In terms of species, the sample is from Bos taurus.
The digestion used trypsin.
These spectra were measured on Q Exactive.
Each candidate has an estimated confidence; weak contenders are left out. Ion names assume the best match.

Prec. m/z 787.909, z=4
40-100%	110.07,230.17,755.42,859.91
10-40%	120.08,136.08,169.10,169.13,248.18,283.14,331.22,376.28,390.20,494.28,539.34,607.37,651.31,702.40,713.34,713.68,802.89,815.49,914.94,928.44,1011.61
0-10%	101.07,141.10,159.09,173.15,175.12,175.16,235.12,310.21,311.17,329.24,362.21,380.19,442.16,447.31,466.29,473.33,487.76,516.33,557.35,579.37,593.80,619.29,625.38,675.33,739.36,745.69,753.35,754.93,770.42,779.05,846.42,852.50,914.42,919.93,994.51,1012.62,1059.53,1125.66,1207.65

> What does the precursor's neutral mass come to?
3147.607 Da, from (m/z − 1.00728) × 4.

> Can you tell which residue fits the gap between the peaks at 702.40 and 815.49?
Observed 113.09, residue mass 113.08, matched to leucine or isoleucine (L/I).

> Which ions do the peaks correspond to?
376.28 (y1) | 539.34 (y2) | 702.40 (y3) | 815.49 (y4) | 1011.61 (y6) | 390.20 (b1) | 487.76 (b6(2+)) | 593.80 (b8(2+)) | 651.31 (b9(2+)) | 753.35 (b11(2+)) | 802.89 (b12(2+)) | 859.91 (b13(2+)) | 928.44 (b14(2+)) | 619.29 (b14(3+)) | 675.33 (b16(3+)) | 713.34 (b17(3+)) | 745.69 (b18(3+)) | 919.93 (b14-NH3(2+)) | 362.21 (a1) | 141.10 (internal PA-CO) | 169.10 (internal PA) | 235.12 (internal HP) | 283.14 (internal PAN) | 310.21 (internal PVL) | 311.17 (internal NPV) | 380.19 (internal PANP) | 110.07 (immonium H) | 120.08 (immonium F) | 136.08 (immonium Y) | 230.17 (whole tag) | 713.68 (b17(3+) iso1)

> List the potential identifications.
(tmt)-C(cam)PFPSRPDN(deam)GFVNHPANPVLYYK(tmt)
Probability: 0.98

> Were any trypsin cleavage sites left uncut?
No.